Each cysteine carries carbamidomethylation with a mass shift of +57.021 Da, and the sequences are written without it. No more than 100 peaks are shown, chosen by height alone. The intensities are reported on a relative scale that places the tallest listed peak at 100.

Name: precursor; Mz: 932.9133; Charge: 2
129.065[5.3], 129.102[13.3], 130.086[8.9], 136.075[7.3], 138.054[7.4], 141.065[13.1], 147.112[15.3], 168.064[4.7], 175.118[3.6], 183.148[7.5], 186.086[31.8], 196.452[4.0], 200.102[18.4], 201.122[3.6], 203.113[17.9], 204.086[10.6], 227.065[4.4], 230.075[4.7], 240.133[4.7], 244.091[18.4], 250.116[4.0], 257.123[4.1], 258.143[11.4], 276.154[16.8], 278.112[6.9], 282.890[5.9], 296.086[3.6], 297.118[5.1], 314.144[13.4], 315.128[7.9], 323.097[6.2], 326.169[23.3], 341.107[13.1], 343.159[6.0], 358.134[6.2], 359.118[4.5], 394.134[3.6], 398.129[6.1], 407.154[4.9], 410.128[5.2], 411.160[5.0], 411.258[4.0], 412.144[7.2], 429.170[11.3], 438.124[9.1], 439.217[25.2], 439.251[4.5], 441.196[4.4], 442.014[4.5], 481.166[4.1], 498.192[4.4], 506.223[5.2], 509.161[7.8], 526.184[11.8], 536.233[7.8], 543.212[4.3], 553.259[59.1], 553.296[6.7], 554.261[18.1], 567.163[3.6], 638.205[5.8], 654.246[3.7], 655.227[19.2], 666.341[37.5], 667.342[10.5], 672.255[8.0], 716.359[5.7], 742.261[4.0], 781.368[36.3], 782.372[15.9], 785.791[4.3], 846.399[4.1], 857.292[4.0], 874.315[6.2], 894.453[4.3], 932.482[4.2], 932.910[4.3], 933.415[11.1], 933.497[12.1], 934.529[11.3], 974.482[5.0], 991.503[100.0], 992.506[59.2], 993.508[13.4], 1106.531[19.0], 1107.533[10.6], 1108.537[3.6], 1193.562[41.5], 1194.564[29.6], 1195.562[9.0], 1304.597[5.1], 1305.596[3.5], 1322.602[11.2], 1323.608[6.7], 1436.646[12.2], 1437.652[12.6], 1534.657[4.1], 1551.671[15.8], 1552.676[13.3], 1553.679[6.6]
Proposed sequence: GGAQDNESDPIDINYEK
Estimated probability: 99%
Modified residues: none | Formula: C77H117N21O33 | Explained intensity: 83% | Bonds covered: 14 of 16 | Protein match: Poly [ADP-ribose] polymerase (PARP1, A0A671XE96) | Position in protein: 780-796 | Protein's organism: Sparus aurata
Peak annotations: 129.065 is int(GA), 129.102 is y1-18, 130.086 is y1-17, 136.075 is Y immonium, 147.112 is y1, 186.086 is b3, 200.102 is int(AQ), 230.075 is int(DN), 244.091 is int(QD), 250.116 is int(NY-28), 257.123 is int(GAQ), 258.143 is y2-18, 276.154 is y2, 278.112 is int(NY), 297.118 is b4-17, 314.144 is b4, 315.128 is int(AQD), 326.169 is int(DPI), 341.107 is int(DNE-18), 343.159 is int(DIN), 358.134 is int(QDN), 359.118 is int(DNE), 407.154 is int(NYE), 411.160 is b5-18, 412.144 is b5-17, 429.170 is b5, 439.217 is y3, 439.251 is int(PIDI), 441.196 is int(DPID), 506.223 is int(DINY), 526.184 is b6-17, 536.233 is y4-17, 543.212 is b6, 553.259 is y4, 553.296 is int(PIDIN), 554.261 is y4 isotope, 654.246 is b7-18, 655.227 is b7-17, 666.341 is y5, 667.342 is y5 isotope, 672.255 is b7, 716.359 is int(PIDINY), 742.261 is b8-17, 781.368 is y6, 782.372 is y6 isotope, 857.292 is b9-17, 874.315 is b9, 894.453 is y7, 932.910 is parent^2+, 974.482 is y8-17, 991.503 is y8, 992.506 is y8 isotope, 993.508 is y8 2nd isotope, 1106.531 is y9, 1107.533 is y9 isotope, 1108.537 is y9 2nd isotope, 1193.562 is y10, 1194.564 is y10 isotope, 1195.562 is y10 2nd isotope, 1304.597 is y11-18, 1305.596 is y11-18 isotope, 1322.602 is y11, 1323.608 is y11 isotope, 1436.646 is y12, 1437.652 is y12 isotope, 1534.657 is y13-17, 1551.671 is y13, 1552.676 is y13 isotope, 1553.679 is y13 2nd isotope

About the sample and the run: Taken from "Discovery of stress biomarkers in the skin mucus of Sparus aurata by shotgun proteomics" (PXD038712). The sample was taken from Sparus aurata. The sample: material: skin mucus; treatment: hypoxia. Digestion: trypsin. The experiment used Q Exactive as its mass spectrometer.